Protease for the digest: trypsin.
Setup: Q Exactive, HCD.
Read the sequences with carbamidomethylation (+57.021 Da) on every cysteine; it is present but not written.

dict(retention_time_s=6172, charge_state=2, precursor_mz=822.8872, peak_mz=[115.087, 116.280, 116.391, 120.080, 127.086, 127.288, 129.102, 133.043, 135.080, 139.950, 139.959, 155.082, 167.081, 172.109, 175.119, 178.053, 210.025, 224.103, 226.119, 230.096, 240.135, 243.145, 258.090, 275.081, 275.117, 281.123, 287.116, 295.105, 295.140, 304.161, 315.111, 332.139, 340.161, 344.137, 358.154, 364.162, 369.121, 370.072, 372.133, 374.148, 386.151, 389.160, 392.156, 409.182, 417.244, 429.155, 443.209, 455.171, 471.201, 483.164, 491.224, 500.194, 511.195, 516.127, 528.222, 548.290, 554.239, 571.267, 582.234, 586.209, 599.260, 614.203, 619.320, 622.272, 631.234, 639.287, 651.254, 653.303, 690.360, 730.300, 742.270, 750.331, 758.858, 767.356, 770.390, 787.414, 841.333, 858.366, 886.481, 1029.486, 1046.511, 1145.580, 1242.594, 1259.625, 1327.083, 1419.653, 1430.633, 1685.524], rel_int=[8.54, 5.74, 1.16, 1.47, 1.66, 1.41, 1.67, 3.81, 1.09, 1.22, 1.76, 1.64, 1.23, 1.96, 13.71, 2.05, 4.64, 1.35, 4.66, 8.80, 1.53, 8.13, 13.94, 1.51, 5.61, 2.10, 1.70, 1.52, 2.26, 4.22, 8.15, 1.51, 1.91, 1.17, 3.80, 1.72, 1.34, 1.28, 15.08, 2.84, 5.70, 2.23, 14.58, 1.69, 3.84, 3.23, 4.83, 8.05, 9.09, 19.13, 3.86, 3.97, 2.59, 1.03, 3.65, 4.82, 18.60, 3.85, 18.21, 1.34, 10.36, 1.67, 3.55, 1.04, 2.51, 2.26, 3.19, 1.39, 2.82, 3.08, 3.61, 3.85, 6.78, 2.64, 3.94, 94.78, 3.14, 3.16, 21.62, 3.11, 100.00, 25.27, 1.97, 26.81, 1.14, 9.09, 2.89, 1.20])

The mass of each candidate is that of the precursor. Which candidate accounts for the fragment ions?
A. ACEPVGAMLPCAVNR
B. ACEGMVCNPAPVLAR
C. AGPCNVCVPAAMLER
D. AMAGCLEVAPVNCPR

The answer is AGPCNVCVPAAMLER, option C. The b and y ion matches total 1 for A, 1 for B, 18 for C and 1 for D.

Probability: 99%
Annotation: [(175.119, "y1"), (304.161, "y2"), (417.244, "y3"), (548.290, "y4"), (619.320, "y5"), (690.360, "y6"), (787.414, "y7"), (886.481, "y8"), (1046.511, "y9"), (1145.580, "y10"), (1259.625, "y11"), (1419.653, "y12"), (758.858, "y13 2+"), (226.119, "b3"), (386.151, "b4"), (500.194, "b5"), (599.260, "b6"), (858.366, "b8"), (770.390, "y7-NH3"), (1029.486, "y9-NH3"), (1242.594, "y11-NH3"), (483.164, "b5-NH3"), (582.234, "b6-NH3"), (742.270, "b7-NH3"), (841.333, "b8-NH3"), (358.154, "a4"), (571.267, "a6"), (127.086, "internal-GP-CO"), (155.082, "internal-GP"), (230.096, "internal-PC-CO"), (240.135, "internal-PAA"), (258.090, "internal-PC"), (275.081, "internal-CN"), (315.111, "internal-GPC"), (372.133, "internal-PCN"), (374.148, "internal-CNV"), (429.155, "internal-GPCN"), (471.201, "internal-PCNV"), (631.234, "internal-PCNVC"), (730.300, "internal-PCNVCV"), (133.043, "immonium C(cam)")]